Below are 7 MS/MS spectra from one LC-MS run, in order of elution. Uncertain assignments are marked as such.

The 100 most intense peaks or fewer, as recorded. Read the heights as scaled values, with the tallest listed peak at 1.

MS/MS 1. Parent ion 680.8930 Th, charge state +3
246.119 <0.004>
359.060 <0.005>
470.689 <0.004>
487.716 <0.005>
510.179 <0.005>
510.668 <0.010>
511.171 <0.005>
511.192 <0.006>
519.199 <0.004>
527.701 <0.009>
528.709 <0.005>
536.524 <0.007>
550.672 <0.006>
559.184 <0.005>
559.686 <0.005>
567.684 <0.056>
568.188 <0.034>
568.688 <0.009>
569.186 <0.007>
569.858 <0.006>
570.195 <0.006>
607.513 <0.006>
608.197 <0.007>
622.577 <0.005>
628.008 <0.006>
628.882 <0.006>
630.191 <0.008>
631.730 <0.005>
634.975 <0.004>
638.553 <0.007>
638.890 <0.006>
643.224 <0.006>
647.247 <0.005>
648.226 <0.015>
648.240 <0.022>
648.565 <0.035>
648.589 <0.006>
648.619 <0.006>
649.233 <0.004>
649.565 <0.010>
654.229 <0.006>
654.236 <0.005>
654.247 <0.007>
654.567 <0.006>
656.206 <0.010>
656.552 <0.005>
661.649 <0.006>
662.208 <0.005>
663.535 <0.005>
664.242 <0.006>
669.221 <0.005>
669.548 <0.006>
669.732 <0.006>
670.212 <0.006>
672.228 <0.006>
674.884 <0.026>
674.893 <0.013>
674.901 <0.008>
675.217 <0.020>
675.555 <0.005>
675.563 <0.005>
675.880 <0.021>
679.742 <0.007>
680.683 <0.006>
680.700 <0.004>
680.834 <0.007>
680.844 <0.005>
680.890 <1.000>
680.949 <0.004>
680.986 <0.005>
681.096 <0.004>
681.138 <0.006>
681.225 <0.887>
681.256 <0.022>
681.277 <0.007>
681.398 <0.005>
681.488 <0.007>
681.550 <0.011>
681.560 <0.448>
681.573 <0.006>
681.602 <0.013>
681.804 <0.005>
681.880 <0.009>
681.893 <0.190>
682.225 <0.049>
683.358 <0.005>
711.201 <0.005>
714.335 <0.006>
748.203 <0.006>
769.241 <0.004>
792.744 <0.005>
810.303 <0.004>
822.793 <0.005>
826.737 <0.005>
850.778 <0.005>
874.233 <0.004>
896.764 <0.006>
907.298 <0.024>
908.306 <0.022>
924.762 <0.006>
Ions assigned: none made
Candidate: no confident match

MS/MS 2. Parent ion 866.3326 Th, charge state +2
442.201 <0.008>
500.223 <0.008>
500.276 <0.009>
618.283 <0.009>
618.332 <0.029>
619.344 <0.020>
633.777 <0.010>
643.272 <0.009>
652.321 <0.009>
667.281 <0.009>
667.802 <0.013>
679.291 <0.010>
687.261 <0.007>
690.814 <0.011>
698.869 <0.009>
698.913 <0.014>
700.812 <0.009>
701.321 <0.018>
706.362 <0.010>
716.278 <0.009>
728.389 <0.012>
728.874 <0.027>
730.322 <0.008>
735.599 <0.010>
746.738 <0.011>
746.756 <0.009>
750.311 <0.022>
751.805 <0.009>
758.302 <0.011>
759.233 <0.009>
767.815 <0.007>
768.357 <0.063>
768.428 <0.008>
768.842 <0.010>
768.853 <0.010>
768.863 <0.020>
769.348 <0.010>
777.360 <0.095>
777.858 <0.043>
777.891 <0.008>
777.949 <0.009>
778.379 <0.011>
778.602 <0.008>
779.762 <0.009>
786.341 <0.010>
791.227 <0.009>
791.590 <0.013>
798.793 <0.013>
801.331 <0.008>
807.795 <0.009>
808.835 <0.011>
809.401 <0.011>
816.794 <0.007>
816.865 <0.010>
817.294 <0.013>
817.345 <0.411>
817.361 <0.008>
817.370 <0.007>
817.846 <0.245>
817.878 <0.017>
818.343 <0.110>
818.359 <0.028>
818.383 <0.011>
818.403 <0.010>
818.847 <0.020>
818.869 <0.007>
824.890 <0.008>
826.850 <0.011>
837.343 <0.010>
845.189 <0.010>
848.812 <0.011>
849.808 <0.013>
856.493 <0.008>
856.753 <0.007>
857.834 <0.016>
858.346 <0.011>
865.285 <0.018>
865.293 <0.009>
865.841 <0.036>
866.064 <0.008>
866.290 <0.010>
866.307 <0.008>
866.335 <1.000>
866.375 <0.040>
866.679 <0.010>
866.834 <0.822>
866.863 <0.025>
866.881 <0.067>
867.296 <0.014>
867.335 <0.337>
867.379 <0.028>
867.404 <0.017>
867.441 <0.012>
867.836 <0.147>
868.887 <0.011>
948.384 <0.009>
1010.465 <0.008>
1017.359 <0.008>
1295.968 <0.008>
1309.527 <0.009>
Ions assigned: none made
Candidate: no peptide assigned

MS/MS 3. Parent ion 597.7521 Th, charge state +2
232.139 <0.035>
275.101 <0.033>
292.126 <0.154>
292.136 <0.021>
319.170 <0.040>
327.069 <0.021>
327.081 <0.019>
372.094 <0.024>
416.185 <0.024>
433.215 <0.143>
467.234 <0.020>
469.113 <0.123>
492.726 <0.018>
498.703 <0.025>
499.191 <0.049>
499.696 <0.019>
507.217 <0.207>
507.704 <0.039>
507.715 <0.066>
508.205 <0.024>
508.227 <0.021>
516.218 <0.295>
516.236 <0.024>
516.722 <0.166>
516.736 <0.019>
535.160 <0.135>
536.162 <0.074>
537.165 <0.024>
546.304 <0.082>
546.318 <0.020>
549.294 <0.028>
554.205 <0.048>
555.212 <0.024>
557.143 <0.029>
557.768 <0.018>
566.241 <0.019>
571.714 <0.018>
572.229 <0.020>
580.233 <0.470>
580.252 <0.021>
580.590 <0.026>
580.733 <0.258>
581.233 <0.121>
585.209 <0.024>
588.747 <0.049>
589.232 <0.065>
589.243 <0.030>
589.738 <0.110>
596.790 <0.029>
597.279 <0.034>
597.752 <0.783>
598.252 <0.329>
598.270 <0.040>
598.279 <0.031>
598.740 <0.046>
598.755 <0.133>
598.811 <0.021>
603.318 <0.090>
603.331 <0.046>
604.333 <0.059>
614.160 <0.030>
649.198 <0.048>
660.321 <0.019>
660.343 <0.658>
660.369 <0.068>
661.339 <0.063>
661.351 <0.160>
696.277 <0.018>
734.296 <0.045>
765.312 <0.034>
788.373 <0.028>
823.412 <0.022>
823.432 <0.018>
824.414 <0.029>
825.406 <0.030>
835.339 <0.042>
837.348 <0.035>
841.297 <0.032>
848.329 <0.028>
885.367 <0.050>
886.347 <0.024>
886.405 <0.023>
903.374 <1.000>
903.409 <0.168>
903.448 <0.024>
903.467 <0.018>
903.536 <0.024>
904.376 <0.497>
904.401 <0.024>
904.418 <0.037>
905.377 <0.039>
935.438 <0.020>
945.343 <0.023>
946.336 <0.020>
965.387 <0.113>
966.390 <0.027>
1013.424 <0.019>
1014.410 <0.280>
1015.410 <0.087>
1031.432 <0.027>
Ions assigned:
  232.139 y2
  319.170 y3
  433.215 y4
  546.304 y5
  603.318 y6
  660.343 y7
  903.374 y8
  1031.432 y9
  516.218 y9 2+
  292.126 b2
  535.160 b3
  649.198 b5
  416.185 y4-NH3
  885.367 y8-H2O
  886.347 y8-NH3
  1013.424 y9-H2O
  1014.410 y9-NH3
  507.217 y9-H2O 2+
  507.704 y9-NH3 2+
  275.101 b2-NH3
  945.343 b8-H2O
  588.747 prec-H2O 2+
  589.232 prec-NH3 2+
  597.752 prec 2+
  372.094 QY(+79.97) internal
  507.715 y9-H2O 2+ M+1
  508.205 y9-NH3 2+ M+1
  516.722 y9 2+ M+1
  536.162 b3 M+1
  537.165 b3 M+2
  589.243 prec-H2O 2+ M+1
  598.252 prec 2+ M+1
  661.351 y7 M+1
  1015.410 y9-NH3 M+1
Candidate: YQY(+79.97)GGLNSGR (0.99)

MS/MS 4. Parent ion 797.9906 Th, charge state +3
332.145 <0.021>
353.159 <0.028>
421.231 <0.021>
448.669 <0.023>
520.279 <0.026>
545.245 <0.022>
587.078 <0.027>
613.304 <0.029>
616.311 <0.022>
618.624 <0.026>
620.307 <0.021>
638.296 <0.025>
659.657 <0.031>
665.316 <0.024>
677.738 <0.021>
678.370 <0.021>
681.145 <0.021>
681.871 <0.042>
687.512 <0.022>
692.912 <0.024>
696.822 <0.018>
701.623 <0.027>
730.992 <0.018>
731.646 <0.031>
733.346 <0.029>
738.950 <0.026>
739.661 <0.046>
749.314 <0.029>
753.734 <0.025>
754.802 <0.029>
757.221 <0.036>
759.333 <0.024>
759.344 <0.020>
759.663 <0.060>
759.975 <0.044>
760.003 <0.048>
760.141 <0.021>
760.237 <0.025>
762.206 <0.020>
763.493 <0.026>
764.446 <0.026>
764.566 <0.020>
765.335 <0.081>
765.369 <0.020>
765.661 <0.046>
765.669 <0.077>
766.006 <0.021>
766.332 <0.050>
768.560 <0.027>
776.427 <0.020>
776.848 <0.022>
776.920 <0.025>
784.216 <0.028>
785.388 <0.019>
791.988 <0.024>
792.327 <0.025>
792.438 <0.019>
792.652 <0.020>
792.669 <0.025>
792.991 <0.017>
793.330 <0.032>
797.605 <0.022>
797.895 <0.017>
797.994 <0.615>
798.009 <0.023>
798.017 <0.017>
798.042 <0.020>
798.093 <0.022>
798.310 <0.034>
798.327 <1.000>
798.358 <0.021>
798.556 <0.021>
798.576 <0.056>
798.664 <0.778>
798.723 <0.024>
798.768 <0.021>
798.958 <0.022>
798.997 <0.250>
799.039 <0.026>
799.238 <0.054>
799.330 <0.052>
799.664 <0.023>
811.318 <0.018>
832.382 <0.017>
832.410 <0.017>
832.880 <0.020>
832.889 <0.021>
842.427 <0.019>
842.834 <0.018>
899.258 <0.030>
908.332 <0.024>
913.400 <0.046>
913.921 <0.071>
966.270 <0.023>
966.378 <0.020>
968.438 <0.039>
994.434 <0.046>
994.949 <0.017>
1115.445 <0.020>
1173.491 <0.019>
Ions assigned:
  681.871 y11 2+
  765.369 y12 2+
  968.438 y16 2+
  701.623 y17 3+
  842.427 y14-H3PO4 2+
  793.330 b15-H3PO4 2+
  765.335 prec-H3PO4 3+
  791.988 prec-H2O 3+
  797.994 prec 3+
  765.669 prec-H3PO4 3+ M+1
  766.006 prec-H3PO4 3+ M+2
  792.327 prec-H2O 3+ M+1
Candidate: DSSS(+79.97)PGHDS(+79.97)PLDSKIT(+79.97)PQKR (0.30); or DSSS(+79.97)PGHDS(+79.97)PLDS(+79.97)KITPQKR (0.15)

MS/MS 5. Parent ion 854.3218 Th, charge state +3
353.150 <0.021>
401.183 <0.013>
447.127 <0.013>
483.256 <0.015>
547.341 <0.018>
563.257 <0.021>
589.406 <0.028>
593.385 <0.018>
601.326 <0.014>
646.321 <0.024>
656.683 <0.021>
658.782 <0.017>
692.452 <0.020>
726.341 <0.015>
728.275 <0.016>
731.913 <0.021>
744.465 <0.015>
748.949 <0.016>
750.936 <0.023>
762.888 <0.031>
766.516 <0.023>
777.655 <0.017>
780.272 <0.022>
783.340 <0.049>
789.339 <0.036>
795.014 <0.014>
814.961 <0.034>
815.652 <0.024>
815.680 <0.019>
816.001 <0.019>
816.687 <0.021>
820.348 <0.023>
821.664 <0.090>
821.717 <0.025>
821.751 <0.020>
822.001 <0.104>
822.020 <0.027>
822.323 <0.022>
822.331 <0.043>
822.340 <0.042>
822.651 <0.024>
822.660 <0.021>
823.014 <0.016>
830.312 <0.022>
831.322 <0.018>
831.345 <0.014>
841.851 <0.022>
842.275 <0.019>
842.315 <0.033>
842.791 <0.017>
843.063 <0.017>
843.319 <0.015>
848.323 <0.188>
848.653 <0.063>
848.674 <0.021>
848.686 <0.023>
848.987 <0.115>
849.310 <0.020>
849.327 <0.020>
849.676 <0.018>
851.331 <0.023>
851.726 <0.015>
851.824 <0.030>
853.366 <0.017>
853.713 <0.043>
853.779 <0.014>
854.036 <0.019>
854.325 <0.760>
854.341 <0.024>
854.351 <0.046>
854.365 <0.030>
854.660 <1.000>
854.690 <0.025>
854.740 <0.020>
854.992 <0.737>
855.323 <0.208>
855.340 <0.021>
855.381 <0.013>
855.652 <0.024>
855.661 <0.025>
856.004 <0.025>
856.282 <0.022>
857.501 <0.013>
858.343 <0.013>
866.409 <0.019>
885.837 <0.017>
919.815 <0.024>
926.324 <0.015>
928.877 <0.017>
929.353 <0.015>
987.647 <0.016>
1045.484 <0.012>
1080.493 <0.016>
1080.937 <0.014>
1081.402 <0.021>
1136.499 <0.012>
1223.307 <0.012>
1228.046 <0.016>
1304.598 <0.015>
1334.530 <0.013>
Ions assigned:
  928.877 y14 2+
  401.183 b3
  929.353 y6-H2O
  831.345 y13-H3PO4 2+
  658.782 b11-NH3 2+
  821.664 prec-H3PO4 3+
  848.323 prec-H2O 3+
  854.325 prec 3+
  822.001 prec-H3PO4 3+ M+1
  822.331 prec-H3PO4 3+ M+2
  822.660 prec-H3PO4 3+ M+3
  848.653 prec-H2O 3+ M+1
  848.987 prec-H2O 3+ M+2
  849.327 prec-H2O 3+ M+3
Candidate: ERDHS(+79.97)PTPSVFNS(+79.97)DEERY(+79.97)R (0.35); or ERDHS(+79.97)PTPS(+79.97)VFNSDEERY(+79.97)R (0.15); or ERDHS(+79.97)PTPS(+79.97)VFNS(+79.97)DEERYR (0.05)

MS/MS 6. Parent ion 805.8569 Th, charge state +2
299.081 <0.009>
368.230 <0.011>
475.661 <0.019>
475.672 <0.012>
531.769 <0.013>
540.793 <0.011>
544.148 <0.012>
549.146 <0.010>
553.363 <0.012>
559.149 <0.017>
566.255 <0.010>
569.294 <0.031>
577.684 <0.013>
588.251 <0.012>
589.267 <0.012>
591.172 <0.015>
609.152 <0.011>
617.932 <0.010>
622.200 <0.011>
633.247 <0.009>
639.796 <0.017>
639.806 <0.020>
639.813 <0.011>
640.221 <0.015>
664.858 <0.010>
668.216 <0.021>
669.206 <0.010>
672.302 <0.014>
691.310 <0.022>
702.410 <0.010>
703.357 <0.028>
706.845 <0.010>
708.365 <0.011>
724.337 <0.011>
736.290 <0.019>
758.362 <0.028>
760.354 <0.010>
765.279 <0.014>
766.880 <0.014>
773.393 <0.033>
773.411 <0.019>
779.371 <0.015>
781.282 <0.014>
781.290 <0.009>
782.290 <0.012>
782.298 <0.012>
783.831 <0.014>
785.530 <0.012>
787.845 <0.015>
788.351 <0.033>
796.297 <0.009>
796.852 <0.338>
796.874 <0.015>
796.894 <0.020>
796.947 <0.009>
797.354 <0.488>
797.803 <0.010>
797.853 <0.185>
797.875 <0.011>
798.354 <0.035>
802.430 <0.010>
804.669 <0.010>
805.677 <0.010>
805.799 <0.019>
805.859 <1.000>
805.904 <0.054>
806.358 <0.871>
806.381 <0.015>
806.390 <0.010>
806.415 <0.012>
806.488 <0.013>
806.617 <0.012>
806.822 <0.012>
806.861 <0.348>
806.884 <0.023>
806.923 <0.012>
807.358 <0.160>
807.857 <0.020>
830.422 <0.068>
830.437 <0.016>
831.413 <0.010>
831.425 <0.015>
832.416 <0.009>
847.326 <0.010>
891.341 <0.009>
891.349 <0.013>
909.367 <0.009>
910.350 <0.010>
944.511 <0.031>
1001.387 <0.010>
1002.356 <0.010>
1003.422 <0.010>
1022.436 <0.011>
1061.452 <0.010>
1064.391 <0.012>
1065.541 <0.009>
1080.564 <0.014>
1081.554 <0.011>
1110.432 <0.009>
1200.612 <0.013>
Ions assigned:
  589.267 y6
  773.393 y8
  830.422 y9
  1080.564 y11
  540.793 y11 2+
  569.294 y12 2+
  668.216 b5
  781.290 b6
  909.367 b8
  1022.436 b9
  891.341 b8-H2O
  1061.452 b10-H2O
  796.852 prec-H2O 2+
  797.354 prec-NH3 2+
  805.859 prec 2+
  797.853 prec-NH3 2+ M+1
  798.354 prec-NH3 2+ M+2
  806.358 prec 2+ M+1
  831.425 y9 M+1
Candidate: ETY(+79.97)GHLGALGC(+57.02)AGPK (0.40)

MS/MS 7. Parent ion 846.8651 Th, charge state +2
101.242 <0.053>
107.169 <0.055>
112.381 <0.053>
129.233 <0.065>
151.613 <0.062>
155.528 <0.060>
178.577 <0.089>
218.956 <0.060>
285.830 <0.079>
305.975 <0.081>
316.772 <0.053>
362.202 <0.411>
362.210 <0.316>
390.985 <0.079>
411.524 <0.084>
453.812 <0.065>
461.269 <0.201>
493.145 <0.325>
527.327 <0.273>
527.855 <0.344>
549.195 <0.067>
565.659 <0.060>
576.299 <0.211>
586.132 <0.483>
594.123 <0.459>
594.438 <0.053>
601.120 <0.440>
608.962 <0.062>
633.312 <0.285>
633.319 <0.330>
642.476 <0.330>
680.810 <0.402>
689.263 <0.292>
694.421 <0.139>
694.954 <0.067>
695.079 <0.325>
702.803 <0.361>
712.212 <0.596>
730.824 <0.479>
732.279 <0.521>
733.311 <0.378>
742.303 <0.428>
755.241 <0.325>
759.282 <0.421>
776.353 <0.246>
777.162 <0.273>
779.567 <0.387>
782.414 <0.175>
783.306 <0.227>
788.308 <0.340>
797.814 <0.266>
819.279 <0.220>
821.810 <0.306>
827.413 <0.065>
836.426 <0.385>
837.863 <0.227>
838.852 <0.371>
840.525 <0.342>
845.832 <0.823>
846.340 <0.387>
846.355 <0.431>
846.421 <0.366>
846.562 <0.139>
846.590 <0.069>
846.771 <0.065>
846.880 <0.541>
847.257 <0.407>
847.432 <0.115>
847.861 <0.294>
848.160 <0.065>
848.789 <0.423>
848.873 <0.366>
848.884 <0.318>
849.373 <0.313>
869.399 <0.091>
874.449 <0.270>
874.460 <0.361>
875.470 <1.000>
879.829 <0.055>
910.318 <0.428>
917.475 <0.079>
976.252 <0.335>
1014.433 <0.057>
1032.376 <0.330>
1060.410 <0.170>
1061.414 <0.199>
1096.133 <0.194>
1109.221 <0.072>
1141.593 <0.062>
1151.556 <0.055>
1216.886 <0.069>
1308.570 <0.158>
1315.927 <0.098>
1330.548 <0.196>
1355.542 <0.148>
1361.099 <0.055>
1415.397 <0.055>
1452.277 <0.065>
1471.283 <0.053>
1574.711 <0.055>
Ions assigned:
  362.202 y3
  461.269 y4
  576.299 y5
  633.319 y6
  874.460 y8
  846.355 prec 2+
  875.470 y8 M+1
Candidate: SGDSEVY(+79.97)QLGDVSQK picked at isotope +1 (0.30); or S(+79.97)GDSEVYQLGDVSQK picked at isotope +1 (0.20); or SGDS(+79.97)EVYQLGDVSQK picked at isotope +1 (0.20)

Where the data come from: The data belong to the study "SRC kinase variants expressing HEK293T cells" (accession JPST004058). The origin of the sample is Homo sapiens. HEK293T cells expressing GFP-fused SRC kinase domain variants were compared with GFP-only control cells. Phosphopeptides were enriched and analysed by phosphoproteomics to study the effects of the variants. Recorded for this sample: strain: HEK293T; material: cell lysate; extract: TiO2 phosphopeptide enrichment. Digestion of the proteins employed trypsin.